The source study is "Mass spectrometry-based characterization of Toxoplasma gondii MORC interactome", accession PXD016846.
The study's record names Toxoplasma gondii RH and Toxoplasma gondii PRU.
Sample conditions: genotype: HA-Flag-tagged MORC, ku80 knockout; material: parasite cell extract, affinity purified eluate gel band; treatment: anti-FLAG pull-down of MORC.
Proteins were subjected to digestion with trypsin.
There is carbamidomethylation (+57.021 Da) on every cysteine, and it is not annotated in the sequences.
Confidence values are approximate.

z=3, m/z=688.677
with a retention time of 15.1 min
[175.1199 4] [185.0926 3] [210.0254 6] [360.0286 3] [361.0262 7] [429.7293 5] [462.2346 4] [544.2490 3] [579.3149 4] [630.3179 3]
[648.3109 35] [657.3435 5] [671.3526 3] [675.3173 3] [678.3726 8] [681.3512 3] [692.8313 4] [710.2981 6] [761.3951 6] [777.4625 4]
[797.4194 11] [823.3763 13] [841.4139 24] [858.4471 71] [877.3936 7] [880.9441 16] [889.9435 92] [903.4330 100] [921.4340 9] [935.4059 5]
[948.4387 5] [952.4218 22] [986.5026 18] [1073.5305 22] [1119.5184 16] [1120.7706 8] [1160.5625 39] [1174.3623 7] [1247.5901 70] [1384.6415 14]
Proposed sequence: SPTPPVTHSSSGAPIWTGER
Certainty: 99%
PTMs: none
Formula: C90H138N26O30
Share of listed intensity explained: 62%
Backbone bonds with an ion: 15 of 19
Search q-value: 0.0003
Protein: Corepressor complex CRC230 (BN1205_106750, A0A0F7V117)
Species: Toxoplasma gondii
Identified fragments: 175.12 is y1, 185.09 is b2, 429.73 is y7(2+), 462.23 is y4, 579.31 is b6, 648.31 is y5, 692.83 is y13(2+), 761.40 is y6, 841.41 is y16(2+), 858.45 is y7, 880.94 is b18(2+), 889.94 is y17(2+), 986.50 is y9, 1073.53 is y10, 1160.56 is y11, 1247.59 is y12, 1384.64 is y13